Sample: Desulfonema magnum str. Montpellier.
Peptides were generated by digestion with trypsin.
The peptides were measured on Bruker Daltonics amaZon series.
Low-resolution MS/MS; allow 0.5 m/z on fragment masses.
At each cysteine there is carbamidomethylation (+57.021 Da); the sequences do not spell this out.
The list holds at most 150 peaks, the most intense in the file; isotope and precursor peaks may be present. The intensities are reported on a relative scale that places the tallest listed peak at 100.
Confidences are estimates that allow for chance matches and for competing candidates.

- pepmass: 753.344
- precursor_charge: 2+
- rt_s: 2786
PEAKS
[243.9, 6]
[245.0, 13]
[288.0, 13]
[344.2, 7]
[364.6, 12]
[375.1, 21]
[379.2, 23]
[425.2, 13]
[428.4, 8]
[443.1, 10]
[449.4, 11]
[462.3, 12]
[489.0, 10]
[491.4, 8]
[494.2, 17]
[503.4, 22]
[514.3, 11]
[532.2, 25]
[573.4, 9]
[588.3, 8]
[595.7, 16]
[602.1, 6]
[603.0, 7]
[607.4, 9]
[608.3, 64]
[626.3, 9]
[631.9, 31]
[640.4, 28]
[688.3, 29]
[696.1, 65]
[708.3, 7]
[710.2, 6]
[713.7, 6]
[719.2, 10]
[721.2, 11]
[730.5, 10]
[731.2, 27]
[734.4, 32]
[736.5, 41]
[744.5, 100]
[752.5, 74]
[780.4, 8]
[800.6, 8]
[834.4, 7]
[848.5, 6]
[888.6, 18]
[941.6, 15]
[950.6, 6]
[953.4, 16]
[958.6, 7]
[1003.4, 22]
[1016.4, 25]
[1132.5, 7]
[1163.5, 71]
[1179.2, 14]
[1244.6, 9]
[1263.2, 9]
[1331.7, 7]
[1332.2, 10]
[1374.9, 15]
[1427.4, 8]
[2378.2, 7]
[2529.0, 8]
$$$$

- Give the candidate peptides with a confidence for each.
  DQVFESCHQSLR
P(correct): 0.99

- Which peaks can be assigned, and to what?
  b_2: 243.9
y_2: 288.0
y_3: 375.1
a_4: 462.3
y_4: 503.4
y_9-H2O 2+: 573.4
b_5-NH3: 602.1
y_10 2+: 631.9
y_5: 640.4
b_6-H2O: 688.3
y_11 2+: 696.1
parent-H2O 2+: 744.5
b_8: 1003.4
y_8: 1016.4
y_9: 1163.5
y_10-H2O: 1244.6
b_11: 1331.7